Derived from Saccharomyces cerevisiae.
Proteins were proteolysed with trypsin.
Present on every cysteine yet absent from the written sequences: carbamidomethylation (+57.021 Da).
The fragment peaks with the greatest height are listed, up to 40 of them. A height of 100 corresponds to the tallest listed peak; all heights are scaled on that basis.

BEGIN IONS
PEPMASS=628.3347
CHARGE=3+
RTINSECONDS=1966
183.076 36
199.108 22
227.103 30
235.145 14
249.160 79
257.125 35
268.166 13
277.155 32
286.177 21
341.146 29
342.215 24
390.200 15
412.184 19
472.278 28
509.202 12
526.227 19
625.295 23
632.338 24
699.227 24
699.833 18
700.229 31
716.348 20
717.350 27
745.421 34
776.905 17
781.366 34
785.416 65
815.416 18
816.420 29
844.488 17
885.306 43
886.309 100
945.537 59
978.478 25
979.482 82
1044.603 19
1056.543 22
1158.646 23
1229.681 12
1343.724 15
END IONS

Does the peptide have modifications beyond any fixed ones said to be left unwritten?
Yes; acetylation on the N-terminus.

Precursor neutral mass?
1881.982 Da, i.e. (m/z − 1.00728) × 3.

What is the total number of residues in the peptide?
A total of 17 residues.

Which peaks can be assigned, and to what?
b2-H2O = 183.076, a3 = 286.177, int. PEN = 341.146, y3 = 390.200, int. PENA = 412.184, int. PENAN = 526.227, int. PENANV = 625.295, y5 = 632.338, y6 = 745.421, y14-NH3 2+ = 776.905, y14 2+ = 785.416, y7 = 844.488, y8 = 945.537, y9 = 1044.603, y10 = 1158.646, y11 = 1229.681, y12 = 1343.724

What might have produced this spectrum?
[+42.0106]-SAIPENANVTVLNKNEK (0.99)
Probable co-eluting peptide: YLYVDEPEVK [z=2] - b2 = 277.155, y4 = 472.278, y6 = 716.348, y7 = 815.416, y8 = 978.478